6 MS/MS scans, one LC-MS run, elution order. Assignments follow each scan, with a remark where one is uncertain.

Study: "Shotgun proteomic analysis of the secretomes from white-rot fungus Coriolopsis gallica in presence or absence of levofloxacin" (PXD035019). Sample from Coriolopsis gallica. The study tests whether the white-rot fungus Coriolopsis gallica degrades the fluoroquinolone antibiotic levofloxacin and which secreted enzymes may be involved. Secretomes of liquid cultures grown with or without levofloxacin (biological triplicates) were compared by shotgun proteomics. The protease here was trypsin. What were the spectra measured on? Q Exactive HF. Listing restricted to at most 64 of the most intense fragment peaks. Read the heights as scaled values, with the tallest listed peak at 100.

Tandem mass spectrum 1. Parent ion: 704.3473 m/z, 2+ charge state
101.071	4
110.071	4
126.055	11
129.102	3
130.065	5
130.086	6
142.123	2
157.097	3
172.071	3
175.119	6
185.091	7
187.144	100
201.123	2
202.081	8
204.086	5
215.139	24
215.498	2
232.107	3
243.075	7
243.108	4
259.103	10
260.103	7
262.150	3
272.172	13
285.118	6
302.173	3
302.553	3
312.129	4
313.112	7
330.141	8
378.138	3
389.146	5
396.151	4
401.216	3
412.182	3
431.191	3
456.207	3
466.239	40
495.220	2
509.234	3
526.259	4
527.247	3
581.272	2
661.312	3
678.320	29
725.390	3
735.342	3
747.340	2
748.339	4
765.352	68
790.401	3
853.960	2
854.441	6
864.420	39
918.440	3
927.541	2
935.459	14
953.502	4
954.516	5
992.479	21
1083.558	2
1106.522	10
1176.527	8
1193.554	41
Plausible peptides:
1) TISNGAVSPDGFSR | 99%
Chemical formula: C59H94N18O22; Explained intensity: 74%
Marked peaks:
* 157.097 = int SP-CO
* 172.071 = int NG
* 175.119 = y1
* 185.091 = int SP
* 187.144 = a2
* 201.123 = int IS
* 202.081 = int SN
* 215.139 = b2
* 243.108 = int NGA
* 259.103 = int SNG
* 262.150 = y2
* 302.173 = b3
* 330.141 = int SNGA
* 456.207 = b5-NH3
* 466.239 = y4
* 526.259 = b6-H2O
* 527.247 = b6-NH3
* 581.272 = y5
* 678.320 = y6
* 747.340 = y7-H2O
* 765.352 = y7
* 864.420 = y8
* 935.459 = y9
* 992.479 = y10
* 1106.522 = y11
* 1176.527 = y12-NH3
* 1193.554 = y12

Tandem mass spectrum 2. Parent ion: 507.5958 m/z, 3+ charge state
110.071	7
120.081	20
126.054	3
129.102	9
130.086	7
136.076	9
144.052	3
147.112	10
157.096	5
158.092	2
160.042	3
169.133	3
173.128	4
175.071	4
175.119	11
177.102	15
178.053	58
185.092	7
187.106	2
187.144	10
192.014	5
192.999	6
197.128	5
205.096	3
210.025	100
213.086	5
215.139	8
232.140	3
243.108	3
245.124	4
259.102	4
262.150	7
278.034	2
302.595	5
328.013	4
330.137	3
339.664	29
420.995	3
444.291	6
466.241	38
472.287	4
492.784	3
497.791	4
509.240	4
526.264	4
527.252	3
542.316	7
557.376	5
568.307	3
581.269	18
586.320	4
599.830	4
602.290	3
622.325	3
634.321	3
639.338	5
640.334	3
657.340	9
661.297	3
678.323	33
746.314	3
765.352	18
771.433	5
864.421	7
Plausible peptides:
1) LTISNGAVSPDGFSR | 99%
Chemical formula: C65H105N19O23; Explained intensity: 39%
Marked peaks:
* 120.081 = immonium F
* 158.092 = y1-NH3
* 175.119 = y1
* 187.144 = a2
* 197.128 = b2-H2O
* 215.139 = b2
* 243.108 = int NGA
* 245.124 = y2-NH3
* 259.102 = int SNG
* 262.150 = y2
* 330.137 = int SNGA
* 339.664 = y6++
* 466.241 = y4
* 568.307 = b6-H2O
* 581.269 = y5
* 586.320 = b6
* 640.334 = b7-NH3
* 661.297 = y6-NH3
* 678.323 = y6
* 765.352 = y7
* 864.421 = y8

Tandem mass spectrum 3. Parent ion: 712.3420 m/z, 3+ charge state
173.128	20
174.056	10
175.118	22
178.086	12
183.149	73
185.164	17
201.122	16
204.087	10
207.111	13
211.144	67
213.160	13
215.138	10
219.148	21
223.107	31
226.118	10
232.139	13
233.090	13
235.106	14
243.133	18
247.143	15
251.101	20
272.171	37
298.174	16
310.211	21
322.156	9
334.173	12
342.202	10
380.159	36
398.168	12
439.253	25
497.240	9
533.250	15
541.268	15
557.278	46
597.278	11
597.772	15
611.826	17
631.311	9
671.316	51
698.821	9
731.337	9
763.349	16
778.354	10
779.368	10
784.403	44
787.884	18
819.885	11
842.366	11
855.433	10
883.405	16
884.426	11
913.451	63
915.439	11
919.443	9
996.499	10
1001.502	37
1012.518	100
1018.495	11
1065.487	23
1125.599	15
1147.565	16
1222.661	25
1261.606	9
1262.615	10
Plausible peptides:
1) YSFVLEANQP(ox)KGNYWM(ox)R | 65%
Marked peaks:
* 175.118 = y1
* 223.107 = a2
* 233.090 = b2-H2O
* 251.101 = b2
* 322.156 = y2
* 334.173 = int SFV
* 342.202 = int VLE
* 380.159 = b3-H2O
* 398.168 = b3
* 497.240 = b4
* 597.772 = y9-NH3++
* 671.316 = y4
* 698.821 = y11++
* 731.337 = y12-CH4SO++
* 763.349 = y12++
* 778.354 = y6-CH4SO
* 779.368 = y6-CH4SO 13C
* 787.884 = y13-CH4SO++
* 819.885 = y13++
* 842.366 = y6
* 1147.565 = b10-H2O
* 1261.606 = y10-CH4SO
* 1262.615 = y10-CH4SO 13C

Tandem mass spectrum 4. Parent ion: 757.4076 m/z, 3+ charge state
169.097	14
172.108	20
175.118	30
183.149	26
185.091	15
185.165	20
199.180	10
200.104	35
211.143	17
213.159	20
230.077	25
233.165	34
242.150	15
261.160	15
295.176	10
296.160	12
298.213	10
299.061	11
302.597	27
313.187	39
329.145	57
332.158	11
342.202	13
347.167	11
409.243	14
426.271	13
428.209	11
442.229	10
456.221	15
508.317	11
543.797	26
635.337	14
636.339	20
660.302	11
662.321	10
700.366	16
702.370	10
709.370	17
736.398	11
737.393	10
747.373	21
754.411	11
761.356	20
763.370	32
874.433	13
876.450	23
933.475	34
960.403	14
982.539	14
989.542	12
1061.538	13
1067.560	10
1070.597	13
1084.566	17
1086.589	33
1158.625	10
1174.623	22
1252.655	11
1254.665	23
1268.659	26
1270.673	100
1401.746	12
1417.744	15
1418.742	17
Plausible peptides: none found

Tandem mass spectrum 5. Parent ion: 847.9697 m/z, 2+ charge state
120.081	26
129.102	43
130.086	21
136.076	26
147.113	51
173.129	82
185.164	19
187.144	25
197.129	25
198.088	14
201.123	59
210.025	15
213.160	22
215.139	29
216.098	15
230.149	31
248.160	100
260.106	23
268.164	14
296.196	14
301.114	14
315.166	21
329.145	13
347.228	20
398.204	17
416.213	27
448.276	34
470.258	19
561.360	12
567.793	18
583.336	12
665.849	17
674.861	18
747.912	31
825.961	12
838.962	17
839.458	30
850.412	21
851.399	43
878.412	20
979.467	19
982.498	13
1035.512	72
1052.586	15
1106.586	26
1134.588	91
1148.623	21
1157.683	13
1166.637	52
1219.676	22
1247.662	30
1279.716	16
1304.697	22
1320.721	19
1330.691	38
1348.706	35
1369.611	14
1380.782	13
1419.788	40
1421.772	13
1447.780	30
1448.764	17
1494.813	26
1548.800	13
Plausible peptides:
1) SINTLNADLAVITVTK plus a sodium ion in place of a proton (+21.982 Da), site not determined | 90%
Marked peaks:
* 129.102 = y1-H2O
* 130.086 = y1-NH3
* 147.113 = y1
* 173.129 = a2
* 185.164 = int VI-CO
* 187.144 = int TL-CO
* 197.129 = int TL-H2O
* 198.088 = int NT-H2O
* 201.123 = b2
* 213.160 = int VI
* 215.139 = int TL
* 216.098 = int NT
* 230.149 = y2-H2O
* 248.160 = y2
* 315.166 = b3
* 347.228 = y3
* 398.204 = b4-H2O
* 416.213 = b4
* 448.276 = y4
* 561.360 = y5
* 747.912 = y14++
* 838.962 = p-H2O++
* 839.458 = p-NH3++
* 1035.512 = b10
* 1052.586 = y10
* 1106.586 = a11
* 1134.588 = b11
* 1148.623 = y11-H2O
* 1166.637 = y11
* 1219.676 = a12
* 1247.662 = b12
* 1279.716 = y12
* 1320.721 = a13
* 1330.691 = b13-H2O
* 1348.706 = b13
* 1380.782 = y13
* 1419.788 = a14
* 1447.780 = b14
* 1448.764 = b14 13C
* 1494.813 = y14

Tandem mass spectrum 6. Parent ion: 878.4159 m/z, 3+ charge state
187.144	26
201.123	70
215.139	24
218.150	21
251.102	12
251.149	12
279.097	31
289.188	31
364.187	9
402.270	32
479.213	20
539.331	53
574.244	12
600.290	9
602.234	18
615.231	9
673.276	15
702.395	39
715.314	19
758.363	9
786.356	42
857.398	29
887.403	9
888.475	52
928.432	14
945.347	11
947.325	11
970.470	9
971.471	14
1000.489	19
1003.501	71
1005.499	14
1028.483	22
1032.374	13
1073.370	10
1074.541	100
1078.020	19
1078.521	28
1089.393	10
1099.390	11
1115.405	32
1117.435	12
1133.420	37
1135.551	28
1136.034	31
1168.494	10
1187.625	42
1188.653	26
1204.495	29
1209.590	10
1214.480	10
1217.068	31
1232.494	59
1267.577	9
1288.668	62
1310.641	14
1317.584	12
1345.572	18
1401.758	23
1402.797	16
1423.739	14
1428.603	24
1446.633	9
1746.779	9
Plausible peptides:
1) SLYDVDDDSTVITLADWYHLAAK with a sodium ion in place of a proton (+21.982 Da); the site is not settled | 90%
Marked peaks:
* 187.144 = int IT-CO
* 201.123 = b2
* 215.139 = int IT
* 218.150 = y2
* 251.102 = int YD-CO
* 251.149 = int HL
* 279.097 = int YD
* 289.188 = y3
* 364.187 = b3
* 402.270 = y4
* 479.213 = b4
* 539.331 = y5
* 600.290 = int WYHL
* 602.234 = int DWYH
* 702.395 = y6
* 888.475 = y7
* 945.347 = b8
* 1003.501 = y8
* 1028.483 = y18++
* 1032.374 = b9
* 1074.541 = y9
* 1078.020 = y19++
* 1078.521 = y19++ 13C
* 1115.405 = b10-H2O
* 1133.420 = b10
* 1187.625 = y10
* 1204.495 = a11
* 1214.480 = b11-H2O
* 1217.068 = y21++
* 1232.494 = b11
* 1288.668 = y11
* 1317.584 = a12
* 1345.572 = b12
* 1401.758 = y12
* 1428.603 = b13-H2O
* 1446.633 = b13